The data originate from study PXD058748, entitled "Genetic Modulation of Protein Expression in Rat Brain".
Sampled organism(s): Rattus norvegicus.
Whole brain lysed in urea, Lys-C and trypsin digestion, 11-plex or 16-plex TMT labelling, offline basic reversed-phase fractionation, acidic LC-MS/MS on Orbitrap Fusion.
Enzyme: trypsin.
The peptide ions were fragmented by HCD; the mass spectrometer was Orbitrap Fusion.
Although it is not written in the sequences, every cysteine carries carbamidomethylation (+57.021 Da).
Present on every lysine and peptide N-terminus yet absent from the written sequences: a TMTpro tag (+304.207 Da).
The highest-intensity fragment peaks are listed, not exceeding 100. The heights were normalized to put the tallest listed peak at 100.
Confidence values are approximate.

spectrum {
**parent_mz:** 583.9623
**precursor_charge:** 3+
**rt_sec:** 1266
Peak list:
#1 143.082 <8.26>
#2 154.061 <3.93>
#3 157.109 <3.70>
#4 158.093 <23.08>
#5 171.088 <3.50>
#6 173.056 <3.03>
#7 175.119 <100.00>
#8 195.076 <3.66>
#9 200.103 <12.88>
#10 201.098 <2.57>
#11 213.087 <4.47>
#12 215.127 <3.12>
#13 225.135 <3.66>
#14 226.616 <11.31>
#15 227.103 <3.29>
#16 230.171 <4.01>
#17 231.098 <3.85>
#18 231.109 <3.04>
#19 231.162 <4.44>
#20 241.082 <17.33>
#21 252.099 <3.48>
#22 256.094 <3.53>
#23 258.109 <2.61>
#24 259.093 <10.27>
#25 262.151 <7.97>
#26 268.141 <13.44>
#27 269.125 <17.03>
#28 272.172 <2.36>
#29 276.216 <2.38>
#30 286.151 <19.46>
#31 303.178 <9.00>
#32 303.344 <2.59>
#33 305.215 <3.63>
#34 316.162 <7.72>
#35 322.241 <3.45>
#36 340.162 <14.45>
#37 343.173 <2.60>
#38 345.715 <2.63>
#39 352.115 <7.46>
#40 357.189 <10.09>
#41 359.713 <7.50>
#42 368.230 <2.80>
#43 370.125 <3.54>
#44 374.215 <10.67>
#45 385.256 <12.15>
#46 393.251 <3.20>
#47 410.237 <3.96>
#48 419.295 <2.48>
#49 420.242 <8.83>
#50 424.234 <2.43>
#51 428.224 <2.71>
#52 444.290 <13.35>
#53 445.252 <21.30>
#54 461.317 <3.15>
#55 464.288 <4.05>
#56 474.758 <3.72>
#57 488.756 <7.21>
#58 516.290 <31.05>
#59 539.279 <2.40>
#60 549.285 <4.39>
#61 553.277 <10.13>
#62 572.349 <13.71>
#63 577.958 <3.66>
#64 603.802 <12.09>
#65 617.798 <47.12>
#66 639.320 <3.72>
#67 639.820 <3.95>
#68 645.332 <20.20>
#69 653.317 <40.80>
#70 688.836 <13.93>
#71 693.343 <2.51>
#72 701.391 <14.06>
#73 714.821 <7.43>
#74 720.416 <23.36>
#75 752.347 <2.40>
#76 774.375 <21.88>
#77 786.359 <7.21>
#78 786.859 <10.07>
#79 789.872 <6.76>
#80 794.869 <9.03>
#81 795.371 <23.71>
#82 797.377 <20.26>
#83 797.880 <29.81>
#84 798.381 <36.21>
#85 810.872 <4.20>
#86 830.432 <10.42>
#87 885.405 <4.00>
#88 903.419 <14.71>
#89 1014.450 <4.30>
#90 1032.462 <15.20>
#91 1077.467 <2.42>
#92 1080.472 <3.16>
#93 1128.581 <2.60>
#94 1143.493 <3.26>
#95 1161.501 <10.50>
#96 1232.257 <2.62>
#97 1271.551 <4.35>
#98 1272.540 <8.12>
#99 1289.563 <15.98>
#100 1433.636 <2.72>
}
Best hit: RQEEEEEAAAQR (confident)
Modifications: only the fixed ones
Monoisotopic mass: 1748.8614 Da
Matched intensity: 58%
Cleavages seen: 11 of 11
Measured neutral mass: 1748.865 Da
Fragment assignments:
y1+: 175.119
b7++: 617.798
b8++: 653.317
y5+: 516.290
y1-NH3+: 158.093
y7+: 774.375
y4+: 445.252
y6+: 645.332
y2-NH3+: 286.151
int(EE-H2O): 241.082
y11+: 1289.563
y9+: 1032.462
y8+: 903.419
b3-NH3+: 701.391
b9++: 688.836
b2-NH3+: 572.349
int(AQ): 200.103
y3+: 374.215
y10+: 1161.501
b4-NH3+: 830.432
int(EE): 259.093
b6++: 553.277
y3-NH3+: 357.189
y2+: 303.178
int(AA): 143.082
y11-NH3+: 1272.540
b3++: 359.713
b5++: 488.756
b1++: 231.162
y11-H2O+: 1271.551
y9-H2O+: 1014.450
y8-H2O+: 885.405
int(EE-CO): 231.098
y1-H2O+: 157.109
parent-H2O+++: 577.958
cleaved tag: 305.215
y10-H2O+: 1143.493
b1+: 461.317
y4-NH3+: 428.224
int(QE): 258.109
b4++: 424.234